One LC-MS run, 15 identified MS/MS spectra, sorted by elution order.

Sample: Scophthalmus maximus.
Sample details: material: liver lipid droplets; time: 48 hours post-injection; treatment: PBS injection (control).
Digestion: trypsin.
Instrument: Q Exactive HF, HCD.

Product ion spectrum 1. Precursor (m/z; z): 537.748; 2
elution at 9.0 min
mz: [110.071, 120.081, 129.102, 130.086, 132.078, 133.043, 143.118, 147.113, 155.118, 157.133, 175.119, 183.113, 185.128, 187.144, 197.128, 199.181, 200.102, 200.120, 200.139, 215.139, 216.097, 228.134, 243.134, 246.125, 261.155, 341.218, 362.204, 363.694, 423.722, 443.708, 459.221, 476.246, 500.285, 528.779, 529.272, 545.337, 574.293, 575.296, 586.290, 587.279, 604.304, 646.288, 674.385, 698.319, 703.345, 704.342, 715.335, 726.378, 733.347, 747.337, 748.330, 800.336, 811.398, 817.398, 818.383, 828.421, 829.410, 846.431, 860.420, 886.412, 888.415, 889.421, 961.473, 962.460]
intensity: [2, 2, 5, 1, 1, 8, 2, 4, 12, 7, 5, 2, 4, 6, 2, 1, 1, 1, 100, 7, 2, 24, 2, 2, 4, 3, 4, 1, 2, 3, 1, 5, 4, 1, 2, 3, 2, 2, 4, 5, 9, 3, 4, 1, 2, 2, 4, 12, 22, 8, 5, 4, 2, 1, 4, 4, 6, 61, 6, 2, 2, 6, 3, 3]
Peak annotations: [(175.119, "y1 +R"), (500.285, "y4 +PLD"), (726.378, "y6 +PE"), (363.694, "y6 2+"), (886.412, "y7 +C[Carbamidomethyl]"), (443.708, "y7 2+"), (133.043, "Imm-C(cam)")]
Hits:
1) TSC[Carbamidomethyl]PEPLDR (probable, 90%)
Modifications: carbamidomethylation on C3; Calculated monoisotopic mass: 1073.4812 Da; Source protein: UPAR/Ly6 domain-containing protein (A0A8D2ZX06); Protein's organism: Scophthalmus maximus

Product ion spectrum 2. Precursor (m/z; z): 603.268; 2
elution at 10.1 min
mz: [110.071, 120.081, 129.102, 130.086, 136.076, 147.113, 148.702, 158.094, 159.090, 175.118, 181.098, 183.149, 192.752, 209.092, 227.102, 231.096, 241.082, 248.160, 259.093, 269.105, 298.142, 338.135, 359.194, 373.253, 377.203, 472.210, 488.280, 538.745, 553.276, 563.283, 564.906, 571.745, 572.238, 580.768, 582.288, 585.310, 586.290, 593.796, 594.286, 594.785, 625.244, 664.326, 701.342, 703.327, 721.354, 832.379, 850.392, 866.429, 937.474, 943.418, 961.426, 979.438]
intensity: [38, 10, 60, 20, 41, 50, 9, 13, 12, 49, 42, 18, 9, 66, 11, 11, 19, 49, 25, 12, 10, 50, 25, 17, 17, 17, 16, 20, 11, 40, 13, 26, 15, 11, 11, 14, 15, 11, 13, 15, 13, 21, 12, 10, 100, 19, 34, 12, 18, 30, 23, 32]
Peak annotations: [(147.113, "y1 +K"), (248.160, "y2 +T"), (377.203, "y3 +E"), (563.283, "y4 +W"), (664.326, "y5 +T"), (721.354, "y6 +G"), (850.392, "y7 +E"), (979.438, "y8 +E"), (538.745, "y9 2+ +P"), (227.102, "b2 +EP"), (129.102, "y1-H2O"), (130.086, "y1-NH3"), (359.194, "y3-H2O"), (832.379, "y7-H2O"), (961.426, "y8-H2O"), (209.092, "b2-H2O"), (338.135, "b3-H2O"), (625.244, "b6-H2O"), (231.096, "int(ET)"), (241.082, "int(EE-H2O)"), (259.093, "int(EE)"), (159.090, "Imm-W")]
Hits:
1) EPEEGTWETK (secure, 99%)
Modifications: none; Calculated monoisotopic mass: 1204.5248 Da

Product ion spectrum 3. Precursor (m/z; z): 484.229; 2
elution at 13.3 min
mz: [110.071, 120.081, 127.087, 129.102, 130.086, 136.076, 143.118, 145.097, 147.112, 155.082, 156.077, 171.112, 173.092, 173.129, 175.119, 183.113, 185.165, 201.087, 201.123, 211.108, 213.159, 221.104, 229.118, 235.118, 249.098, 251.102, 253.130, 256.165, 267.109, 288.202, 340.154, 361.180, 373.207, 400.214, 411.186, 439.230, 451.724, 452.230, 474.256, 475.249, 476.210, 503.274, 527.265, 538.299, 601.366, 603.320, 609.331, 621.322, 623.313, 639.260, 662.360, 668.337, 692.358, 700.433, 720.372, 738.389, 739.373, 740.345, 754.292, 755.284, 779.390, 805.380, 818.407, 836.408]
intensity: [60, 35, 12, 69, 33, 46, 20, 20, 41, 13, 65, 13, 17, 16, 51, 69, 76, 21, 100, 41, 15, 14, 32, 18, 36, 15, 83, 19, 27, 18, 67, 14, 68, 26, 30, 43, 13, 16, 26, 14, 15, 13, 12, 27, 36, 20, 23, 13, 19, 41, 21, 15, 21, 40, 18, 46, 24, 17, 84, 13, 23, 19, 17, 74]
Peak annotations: [(147.112, "y1 +K"), (373.207, "y3 +PE"), (474.256, "y4 +T"), (621.322, "y5 +F"), (692.358, "y6 +A"), (779.390, "y7 +S"), (836.408, "y8 +G"), (129.102, "y1-H2O"), (130.086, "y1-NH3"), (229.118, "y4-NH3 2+"), (818.407, "y8-H2O"), (120.081, "Imm-F")]
Hits:
1) MGSAFTPEK (probable, 90%)
Modifications: none; Calculated monoisotopic mass: 966.4481 Da; Source protein: Beta-type globin (SMAX5B_020227, A0A2U9CN82); Protein's organism: Scophthalmus maximus

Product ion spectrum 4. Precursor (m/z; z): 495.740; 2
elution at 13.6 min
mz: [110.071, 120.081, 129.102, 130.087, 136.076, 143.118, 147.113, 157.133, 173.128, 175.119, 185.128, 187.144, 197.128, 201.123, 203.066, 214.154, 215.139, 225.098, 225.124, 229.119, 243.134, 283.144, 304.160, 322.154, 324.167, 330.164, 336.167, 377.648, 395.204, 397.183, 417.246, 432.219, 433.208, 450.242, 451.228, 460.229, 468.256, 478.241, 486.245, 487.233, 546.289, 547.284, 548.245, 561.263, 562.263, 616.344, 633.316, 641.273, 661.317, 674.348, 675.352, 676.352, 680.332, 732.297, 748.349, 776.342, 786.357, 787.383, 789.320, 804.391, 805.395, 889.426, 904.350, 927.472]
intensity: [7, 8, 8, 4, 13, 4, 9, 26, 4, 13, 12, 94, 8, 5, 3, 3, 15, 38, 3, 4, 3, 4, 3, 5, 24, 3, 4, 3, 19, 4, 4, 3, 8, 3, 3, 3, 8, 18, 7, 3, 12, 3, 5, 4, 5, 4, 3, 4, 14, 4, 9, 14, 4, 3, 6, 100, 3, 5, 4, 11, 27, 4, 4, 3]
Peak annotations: [(175.119, "y1 +R"), (304.160, "y2 +E"), (417.246, "y3 +L"), (546.289, "y4 +E"), (661.317, "y5 +D"), (776.342, "y6 +D"), (889.426, "y7 +I"), (215.139, "b2 +TI"), (330.164, "b3 +D"), (322.154, "y5-H2O 2+"), (197.128, "b2-H2O"), (187.144, "a2"), (201.123, "int(ID-CO)"), (225.124, "int(EL-H2O)"), (229.119, "int(ID)"), (243.134, "int(EL)")]
Hits:
1) TIDDELER (secure, 99%)
Modifications: none; Calculated monoisotopic mass: 989.4666 Da

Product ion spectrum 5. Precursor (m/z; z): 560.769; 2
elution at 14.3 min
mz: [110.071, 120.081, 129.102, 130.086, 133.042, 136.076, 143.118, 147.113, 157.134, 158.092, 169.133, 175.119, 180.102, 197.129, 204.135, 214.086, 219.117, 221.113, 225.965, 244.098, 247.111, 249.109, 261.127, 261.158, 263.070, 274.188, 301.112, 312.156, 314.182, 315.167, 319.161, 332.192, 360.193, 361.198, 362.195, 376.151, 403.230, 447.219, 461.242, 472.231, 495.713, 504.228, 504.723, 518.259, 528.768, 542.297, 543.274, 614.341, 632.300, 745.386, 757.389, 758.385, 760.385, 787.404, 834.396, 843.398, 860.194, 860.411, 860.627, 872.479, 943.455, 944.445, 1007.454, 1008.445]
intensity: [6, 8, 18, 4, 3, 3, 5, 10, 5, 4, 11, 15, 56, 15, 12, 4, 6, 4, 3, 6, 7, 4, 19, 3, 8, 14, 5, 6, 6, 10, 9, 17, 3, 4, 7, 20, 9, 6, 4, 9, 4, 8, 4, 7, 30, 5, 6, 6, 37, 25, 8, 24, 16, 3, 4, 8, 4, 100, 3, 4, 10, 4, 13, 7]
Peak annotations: [(175.119, "y1 +R"), (274.188, "y2 +V"), (403.230, "y3 +E"), (518.259, "y4 +D"), (632.300, "y5 +N"), (745.386, "y6 +I"), (860.411, "y7 +D"), (1007.454, "y8 +M[Oxidation]"), (504.228, "y8 2+"), (261.127, "b2 +LM[Oxidation]"), (376.151, "b3 +D"), (158.092, "y1-NH3"), (943.455, "y8-CH4SO"), (472.231, "y8-CH4SO 2+"), (495.713, "y8-NH3 2+"), (197.129, "b2-CH4SO"), (312.156, "b3-CH4SO"), (528.768, "precursor-CH4SO 2+")]
Hits:
1) LM[Oxidation]DINDEVR (secure, 99%)
Modifications: oxidation on M2; Calculated monoisotopic mass: 1119.5230 Da

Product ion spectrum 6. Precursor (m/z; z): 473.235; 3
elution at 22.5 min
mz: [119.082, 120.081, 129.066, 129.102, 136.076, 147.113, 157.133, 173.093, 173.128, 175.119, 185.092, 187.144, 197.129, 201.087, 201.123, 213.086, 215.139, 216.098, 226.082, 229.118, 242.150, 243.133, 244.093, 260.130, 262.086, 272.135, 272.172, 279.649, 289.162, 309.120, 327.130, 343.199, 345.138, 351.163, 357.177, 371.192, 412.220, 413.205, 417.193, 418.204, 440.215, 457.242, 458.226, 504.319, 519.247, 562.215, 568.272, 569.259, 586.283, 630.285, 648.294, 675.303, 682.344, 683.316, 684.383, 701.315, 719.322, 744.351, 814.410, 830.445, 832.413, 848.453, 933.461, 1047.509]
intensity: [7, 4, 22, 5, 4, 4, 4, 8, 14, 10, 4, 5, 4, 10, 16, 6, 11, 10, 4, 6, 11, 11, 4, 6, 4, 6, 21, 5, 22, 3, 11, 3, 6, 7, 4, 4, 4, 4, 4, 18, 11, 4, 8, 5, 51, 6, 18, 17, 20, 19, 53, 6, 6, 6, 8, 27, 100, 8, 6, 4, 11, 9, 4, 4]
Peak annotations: [(175.119, "y1 +R"), (289.162, "y2 +N"), (418.204, "y3 +E"), (519.247, "y4 +T"), (260.130, "y4 2+"), (648.294, "y5 +E"), (719.322, "y6 +A"), (832.413, "y7 +L"), (933.461, "y8 +T"), (1047.509, "y9 +N"), (129.066, "b2 +GA"), (242.150, "b3 +L"), (371.192, "b4 +E"), (586.283, "b6 +NT"), (272.135, "y2-NH3"), (630.285, "y5-H2O"), (701.315, "y6-H2O"), (351.163, "y6-H2O 2+"), (814.410, "y7-H2O"), (458.226, "y8-H2O 2+"), (568.272, "b6-H2O"), (569.259, "b6-NH3"), (682.344, "b7-NH3"), (343.199, "a4"), (173.093, "int(AE-CO)"), (187.144, "int(TL-CO)"), (197.129, "int(TL-H2O)"), (201.087, "int(AE)"), (215.139, "int(TL)"), (216.098, "int(NT)"), (226.082, "int(EN-H2O)"), (243.133, "int(LE)"), (244.093, "int(EN)"), (327.130, "int(ENT-H2O)"), (345.138, "int(ENT)"), (357.177, "int(LEN)")]
Hits:
1) GALENTLAETENR (secure, 99%)
Modifications: none; Calculated monoisotopic mass: 1416.6845 Da

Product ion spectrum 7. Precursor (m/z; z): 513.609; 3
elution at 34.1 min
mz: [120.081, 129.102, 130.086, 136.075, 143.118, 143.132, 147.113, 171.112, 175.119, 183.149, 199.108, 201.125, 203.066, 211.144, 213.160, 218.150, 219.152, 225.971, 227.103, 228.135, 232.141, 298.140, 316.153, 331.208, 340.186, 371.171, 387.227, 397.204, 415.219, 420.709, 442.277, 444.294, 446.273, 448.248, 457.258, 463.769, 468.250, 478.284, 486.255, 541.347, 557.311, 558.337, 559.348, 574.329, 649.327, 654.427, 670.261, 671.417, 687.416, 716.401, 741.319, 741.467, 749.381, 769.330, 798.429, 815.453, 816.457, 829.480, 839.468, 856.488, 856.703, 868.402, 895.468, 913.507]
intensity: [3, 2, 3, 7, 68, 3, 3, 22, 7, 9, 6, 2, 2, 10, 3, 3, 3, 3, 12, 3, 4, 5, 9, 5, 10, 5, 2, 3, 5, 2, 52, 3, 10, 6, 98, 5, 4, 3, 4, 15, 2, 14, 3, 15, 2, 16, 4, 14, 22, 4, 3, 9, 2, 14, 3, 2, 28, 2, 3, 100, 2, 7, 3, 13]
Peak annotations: [(175.119, "y1 +R"), (232.141, "y2 +G"), (331.208, "y3 +V"), (444.294, "y4 +L"), (558.337, "y5 +N"), (671.417, "y6 +I"), (670.261, "b6"), (769.330, "b7 +V"), (868.402, "b8 +V")]
Hits:
1) AMEHSNVVINLVGR (probable, 90%)
Modifications: none; Calculated monoisotopic mass: 1537.8035 Da
Probably co-isolated: AVDSLVPIGR, charge 2, m/z 513.80; its peaks: b2 171.112, y4 442.277, b5 486.255, y5 541.347, y6 654.427, y7 741.467, y8 856.488

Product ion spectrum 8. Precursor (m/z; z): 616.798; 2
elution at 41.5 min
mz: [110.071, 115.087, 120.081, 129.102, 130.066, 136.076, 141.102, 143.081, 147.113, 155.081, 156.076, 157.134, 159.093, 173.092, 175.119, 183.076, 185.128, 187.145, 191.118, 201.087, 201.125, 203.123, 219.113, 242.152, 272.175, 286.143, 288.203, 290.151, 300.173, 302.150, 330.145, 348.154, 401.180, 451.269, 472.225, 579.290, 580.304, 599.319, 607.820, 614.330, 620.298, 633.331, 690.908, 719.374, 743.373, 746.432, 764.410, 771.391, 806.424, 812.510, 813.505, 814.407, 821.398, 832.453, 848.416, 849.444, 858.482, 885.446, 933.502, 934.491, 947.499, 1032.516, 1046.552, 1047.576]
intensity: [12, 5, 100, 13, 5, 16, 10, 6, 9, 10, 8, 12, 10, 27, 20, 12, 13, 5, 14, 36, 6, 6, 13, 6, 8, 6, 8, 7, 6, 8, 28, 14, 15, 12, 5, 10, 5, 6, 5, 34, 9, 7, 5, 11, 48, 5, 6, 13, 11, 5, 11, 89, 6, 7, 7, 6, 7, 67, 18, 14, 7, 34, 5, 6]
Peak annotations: [(175.119, "y1 +R"), (288.203, "y2 +L"), (451.269, "y3 +Y"), (614.330, "y4 +Y"), (743.373, "y5 +E"), (814.407, "y6 +A"), (885.446, "y7 +A"), (1032.516, "y8 +F"), (201.087, "b2 +EA"), (348.154, "b3 +F"), (183.076, "b2-H2O"), (330.145, "b3-H2O"), (401.180, "b4-H2O"), (173.092, "a2"), (115.087, "int(AA-CO)"), (143.081, "int(AA)"), (191.118, "int(AF-CO)"), (219.113, "int(AF)"), (290.151, "int(AFA)"), (120.081, "Imm-F"), (136.076, "Imm-Y")]
Hits:
1) EAFAAEYYLR (probable, 90%)
Modifications: none; Calculated monoisotopic mass: 1231.5873 Da

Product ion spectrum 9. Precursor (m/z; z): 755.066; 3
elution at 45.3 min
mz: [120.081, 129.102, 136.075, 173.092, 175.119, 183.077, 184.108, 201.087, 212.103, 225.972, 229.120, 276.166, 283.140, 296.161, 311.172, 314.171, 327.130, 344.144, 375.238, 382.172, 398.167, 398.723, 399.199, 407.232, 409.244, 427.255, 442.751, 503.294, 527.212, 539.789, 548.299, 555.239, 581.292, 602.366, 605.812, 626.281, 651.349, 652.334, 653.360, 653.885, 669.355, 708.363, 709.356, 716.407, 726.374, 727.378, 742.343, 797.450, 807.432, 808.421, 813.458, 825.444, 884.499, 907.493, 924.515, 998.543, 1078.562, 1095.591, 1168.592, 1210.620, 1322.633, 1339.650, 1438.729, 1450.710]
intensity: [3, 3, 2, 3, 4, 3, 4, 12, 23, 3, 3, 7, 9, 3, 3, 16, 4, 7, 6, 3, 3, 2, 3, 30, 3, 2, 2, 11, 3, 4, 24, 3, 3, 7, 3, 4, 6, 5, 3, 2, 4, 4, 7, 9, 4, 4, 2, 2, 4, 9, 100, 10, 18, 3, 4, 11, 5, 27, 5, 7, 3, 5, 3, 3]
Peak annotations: [(175.119, "y1 +R"), (276.166, "y2 +T"), (375.238, "y3 +V"), (503.294, "y4 +Q"), (602.366, "y5 +V"), (716.407, "y6 +N"), (813.458, "y7 +P"), (407.232, "y7 2+"), (884.499, "y8 +A"), (442.751, "y8 2+"), (998.543, "y9 +N"), (1095.591, "y10 +P"), (548.299, "y10 2+"), (1210.620, "y11 +D"), (605.812, "y11 2+"), (1339.650, "y12 +E"), (1438.729, "y13 +V"), (201.087, "b2 +EA"), (314.171, "b3 +L"), (427.255, "b4 +L"), (669.355, "b7 +GNA"), (726.374, "b8 +G"), (825.444, "b9 +V"), (924.515, "b10 +V"), (1168.592, "b12 +ED"), (1450.710, "b15 +PNA"), (398.723, "y7-NH3 2+"), (1078.562, "y10-NH3"), (539.789, "y10-NH3 2+"), (1322.633, "y12-NH3"), (183.077, "b2-H2O"), (296.161, "b3-H2O"), (409.244, "b4-H2O"), (581.292, "b6-NH3"), (651.349, "b7-H2O"), (652.334, "b7-NH3"), (708.363, "b8-H2O"), (709.356, "b8-NH3"), (807.432, "b9-H2O"), (808.421, "b9-NH3"), (907.493, "b10-NH3"), (173.092, "a2"), (797.450, "a9"), (184.108, "int(PN-CO)"), (212.103, "int(PN)"), (229.120, "int(VE)"), (283.140, "int(PNA)"), (311.172, "int(PNV)"), (327.130, "int(DPN)"), (344.144, "int(VED)"), (398.167, "int(DPNA)")]
Hits:
1) EALLGNAGVVEDPNAPNVQVTR (probable, 90%)
Modifications: none; Calculated monoisotopic mass: 2262.1604 Da; Source protein: Rho GDP-dissociation inhibitor 1 (ARHGDIA, A0A2U9CRB7); Protein's organism: Scophthalmus maximus

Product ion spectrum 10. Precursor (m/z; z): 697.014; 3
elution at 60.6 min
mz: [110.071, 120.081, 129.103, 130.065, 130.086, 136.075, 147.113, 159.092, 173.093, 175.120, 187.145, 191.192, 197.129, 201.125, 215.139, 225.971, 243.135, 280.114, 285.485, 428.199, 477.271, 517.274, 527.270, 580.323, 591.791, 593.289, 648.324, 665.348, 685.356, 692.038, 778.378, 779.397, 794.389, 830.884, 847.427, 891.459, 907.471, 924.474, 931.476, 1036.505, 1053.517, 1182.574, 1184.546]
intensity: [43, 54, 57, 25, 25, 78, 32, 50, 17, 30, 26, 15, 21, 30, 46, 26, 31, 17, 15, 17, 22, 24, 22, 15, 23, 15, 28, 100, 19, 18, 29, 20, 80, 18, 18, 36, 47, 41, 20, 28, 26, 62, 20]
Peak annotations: [(147.113, "y1 +K"), (477.271, "y4 +TQT"), (665.348, "y6 +ST"), (794.389, "y7 +E"), (907.471, "y8 +L"), (1036.505, "y9 +E"), (215.139, "b2 +LT"), (924.474, "b8"), (1053.517, "b9 +E"), (527.270, "b9 2+"), (1182.574, "b10 +E"), (591.791, "b10 2+"), (648.324, "b11 2+ +L"), (129.103, "y1-H2O"), (130.086, "y1-NH3"), (197.129, "b2-H2O"), (187.145, "a2"), (173.093, "int(TA)"), (243.135, "int(EL)"), (110.071, "Imm-H"), (159.092, "Imm-W")]
Hits:
1) LTALHAMWEELESTTQTK (probable, 90%)
Modifications: none; Calculated monoisotopic mass: 2088.0198 Da

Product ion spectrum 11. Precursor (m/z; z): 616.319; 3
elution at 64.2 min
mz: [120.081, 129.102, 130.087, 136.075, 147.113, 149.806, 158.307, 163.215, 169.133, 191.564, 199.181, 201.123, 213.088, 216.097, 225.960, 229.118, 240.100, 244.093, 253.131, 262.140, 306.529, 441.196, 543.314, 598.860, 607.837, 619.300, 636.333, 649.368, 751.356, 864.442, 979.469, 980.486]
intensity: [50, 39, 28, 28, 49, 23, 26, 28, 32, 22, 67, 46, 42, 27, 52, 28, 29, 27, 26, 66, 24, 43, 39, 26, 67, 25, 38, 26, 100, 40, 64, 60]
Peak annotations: [(147.113, "y1 +K"), (262.140, "y2 +D"), (636.333, "y5 +QFV"), (751.356, "y6 +D"), (864.442, "y7 +L"), (979.469, "y8 +D"), (543.314, "b5"), (129.102, "y1-H2O"), (130.087, "y1-NH3"), (619.300, "y5-NH3"), (199.181, "a2"), (201.123, "int(LS)"), (213.088, "int(PD)"), (216.097, "int(SQ)"), (229.118, "int(DL)"), (244.093, "int(DQ)"), (441.196, "int(PDLD)"), (120.081, "Imm-F")]
Hits:
1) LLSQTPDLDLDQFVDK (probable, 90%)
Modifications: none; Calculated monoisotopic mass: 1845.9360 Da

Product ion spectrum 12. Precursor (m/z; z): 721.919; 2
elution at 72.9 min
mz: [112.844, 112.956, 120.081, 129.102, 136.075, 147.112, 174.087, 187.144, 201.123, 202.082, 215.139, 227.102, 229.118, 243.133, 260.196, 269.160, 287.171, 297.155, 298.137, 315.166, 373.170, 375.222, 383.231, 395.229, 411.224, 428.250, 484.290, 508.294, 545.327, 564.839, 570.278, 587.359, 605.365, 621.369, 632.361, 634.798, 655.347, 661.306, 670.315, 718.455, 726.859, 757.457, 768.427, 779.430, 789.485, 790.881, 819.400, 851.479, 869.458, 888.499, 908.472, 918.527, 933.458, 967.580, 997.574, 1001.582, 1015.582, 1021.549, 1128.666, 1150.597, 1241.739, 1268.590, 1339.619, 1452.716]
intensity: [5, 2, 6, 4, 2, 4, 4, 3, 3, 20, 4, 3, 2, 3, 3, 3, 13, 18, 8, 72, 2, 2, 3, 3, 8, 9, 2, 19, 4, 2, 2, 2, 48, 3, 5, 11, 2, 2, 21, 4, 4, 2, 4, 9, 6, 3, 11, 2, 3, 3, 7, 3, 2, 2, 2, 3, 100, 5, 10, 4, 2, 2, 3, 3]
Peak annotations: [(147.112, "y1 +K"), (395.229, "y3 +FT"), (605.365, "y5 +PI"), (718.455, "y6 +I"), (789.485, "y7 +A"), (918.527, "y8 +E"), (1015.582, "y9 +P"), (508.294, "y9 2+"), (1128.666, "y10 +L"), (564.839, "y10 2+"), (1241.739, "y11 +L"), (202.082, "b2 +NS"), (315.166, "b3 +L"), (428.250, "b4 +L"), (129.102, "y1-H2O"), (587.359, "y5-H2O"), (997.574, "y9-H2O"), (297.155, "b3-H2O"), (298.137, "b3-NH3"), (411.224, "b4-NH3"), (174.087, "a2"), (287.171, "a3"), (201.123, "int(SL)"), (227.102, "int(PE)"), (120.081, "Imm-F")]
Hits:
1) NSLLPEAIPIFTK (secure, 99%)
Modifications: none; Calculated monoisotopic mass: 1441.8181 Da
Probably co-isolated: TISHYHETLGEALQGVELEFSGLDIK, charge 4, m/z 722.37; its peaks: b2 215.139, y2 260.196, y3 375.222, y5 545.327, y6 632.361, y7 779.430, y8 908.472, y9 1021.549, y10 1150.597, b11 1268.590, b12 1339.619, b13 1452.716

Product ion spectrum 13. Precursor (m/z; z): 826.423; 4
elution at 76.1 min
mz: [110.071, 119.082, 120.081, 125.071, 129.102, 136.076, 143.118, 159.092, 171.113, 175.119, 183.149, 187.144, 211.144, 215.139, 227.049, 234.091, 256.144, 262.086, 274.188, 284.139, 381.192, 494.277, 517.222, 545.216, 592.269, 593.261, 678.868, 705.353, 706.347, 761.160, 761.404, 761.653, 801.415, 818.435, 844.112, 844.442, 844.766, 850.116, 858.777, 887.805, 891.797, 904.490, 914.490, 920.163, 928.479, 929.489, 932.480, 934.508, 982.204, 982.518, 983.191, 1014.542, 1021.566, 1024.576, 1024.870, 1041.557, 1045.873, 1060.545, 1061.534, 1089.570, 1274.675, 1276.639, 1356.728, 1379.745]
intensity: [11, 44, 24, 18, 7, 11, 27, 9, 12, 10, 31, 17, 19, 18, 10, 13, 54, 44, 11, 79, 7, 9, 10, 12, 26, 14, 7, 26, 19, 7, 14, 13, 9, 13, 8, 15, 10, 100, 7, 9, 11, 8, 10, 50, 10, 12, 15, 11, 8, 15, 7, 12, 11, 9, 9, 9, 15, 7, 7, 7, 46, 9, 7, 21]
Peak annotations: [(175.119, "y1 +R"), (274.188, "y2 +V"), (1021.566, "y9"), (1356.728, "y12 +PTH"), (678.868, "y12 2+"), (1089.570, "y20 2+"), (1274.675, "y24 2+"), (850.116, "y24 3+"), (887.805, "y25 3+ +L"), (1379.745, "y26 2+ +P"), (920.163, "y26 3+"), (1014.542, "y28 3+ +PW"), (262.086, "b2 +TC[Carbamidomethyl]"), (545.216, "b4 +PW"), (234.091, "a2"), (517.222, "a4"), (381.192, "int(PWP)"), (494.277, "int(PWPL)"), (110.071, "Imm-H"), (120.081, "Imm-F"), (159.092, "Imm-W")]
Hits:
1) TC[Carbamidomethyl]PWPLPSGENSVAHLLSPTHSFSALLEVR (probable, 90%)
Modifications: carbamidomethylation on C2; Calculated monoisotopic mass: 3301.6554 Da

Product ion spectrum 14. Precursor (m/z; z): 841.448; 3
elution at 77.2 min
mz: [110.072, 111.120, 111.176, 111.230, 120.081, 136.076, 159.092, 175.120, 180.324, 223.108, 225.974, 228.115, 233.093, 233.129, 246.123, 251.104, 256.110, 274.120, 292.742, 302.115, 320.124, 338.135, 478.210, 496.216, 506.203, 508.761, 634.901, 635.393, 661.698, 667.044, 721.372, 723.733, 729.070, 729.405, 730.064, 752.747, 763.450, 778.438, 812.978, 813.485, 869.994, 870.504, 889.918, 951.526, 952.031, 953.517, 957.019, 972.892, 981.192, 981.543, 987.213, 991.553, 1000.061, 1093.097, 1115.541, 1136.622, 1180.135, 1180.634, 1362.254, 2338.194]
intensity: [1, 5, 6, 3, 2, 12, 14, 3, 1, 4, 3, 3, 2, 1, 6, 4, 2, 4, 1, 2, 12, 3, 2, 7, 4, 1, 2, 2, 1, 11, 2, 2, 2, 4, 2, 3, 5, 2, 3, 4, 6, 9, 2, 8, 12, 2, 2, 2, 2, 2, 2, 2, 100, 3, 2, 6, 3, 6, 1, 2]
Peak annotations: [(175.120, "y1 +R"), (634.901, "y11 2+"), (763.450, "y13 2+ +QE"), (812.978, "y14 2+ +V"), (869.994, "y15 2+ +N"), (951.526, "y16 2+ +Y"), (1000.061, "y17 2+ +P"), (1093.097, "y18 2+ +W"), (729.070, "y18 3+"), (1136.622, "y19 2+ +S"), (1180.135, "y20 2+ +S"), (251.104, "b2 +YS"), (338.135, "b3 +S"), (991.553, "y17-NH3 2+"), (233.093, "b2-H2O"), (320.124, "b3-H2O"), (506.203, "b4-H2O"), (223.108, "a2"), (246.123, "int(SW-CO)"), (256.110, "int(SW-H2O)"), (274.120, "int(SW)"), (120.081, "Imm-F"), (136.076, "Imm-Y"), (159.092, "Imm-W"), (729.405, "y18 3+ isotope"), (813.485, "y14 2+ isotope"), (952.031, "y16 2+ isotope"), (1180.634, "y20 2+ isotope")]
Hits:
1) YSSWPYNVQELLRPTFPGVIR (secure, 99%)
Modifications: none; Calculated monoisotopic mass: 2521.3118 Da

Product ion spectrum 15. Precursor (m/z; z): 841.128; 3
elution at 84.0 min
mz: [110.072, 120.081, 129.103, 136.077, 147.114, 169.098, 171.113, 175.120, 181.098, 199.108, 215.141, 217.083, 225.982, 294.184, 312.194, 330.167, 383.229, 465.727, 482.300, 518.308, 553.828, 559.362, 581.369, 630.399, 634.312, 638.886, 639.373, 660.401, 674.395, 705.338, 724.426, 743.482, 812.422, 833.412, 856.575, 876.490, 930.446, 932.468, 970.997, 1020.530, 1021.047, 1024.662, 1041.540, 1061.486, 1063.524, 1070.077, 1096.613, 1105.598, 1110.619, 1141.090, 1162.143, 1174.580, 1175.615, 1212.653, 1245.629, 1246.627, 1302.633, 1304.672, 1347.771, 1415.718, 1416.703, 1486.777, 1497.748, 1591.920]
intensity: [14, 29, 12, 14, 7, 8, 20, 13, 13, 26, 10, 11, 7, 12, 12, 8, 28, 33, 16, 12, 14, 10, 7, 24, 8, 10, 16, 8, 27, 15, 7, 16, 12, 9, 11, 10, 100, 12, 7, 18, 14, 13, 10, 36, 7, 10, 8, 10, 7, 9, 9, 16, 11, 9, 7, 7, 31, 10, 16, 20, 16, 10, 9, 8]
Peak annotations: [(175.120, "y1 +R"), (559.362, "y5"), (630.399, "y6 +A"), (743.482, "y7 +I"), (856.575, "y8 +L"), (1024.662, "y10 +PA"), (1096.613, "y20 2+"), (217.083, "b2 +SE"), (330.167, "b3 +I"), (833.412, "b15 2+"), (120.081, "Imm-F"), (136.077, "Imm-Y")]
Hits:
1) SEIYSVADKFEIDPALIAAIISR (probable, 90%)
Modifications: none; Calculated monoisotopic mass: 2520.3476 Da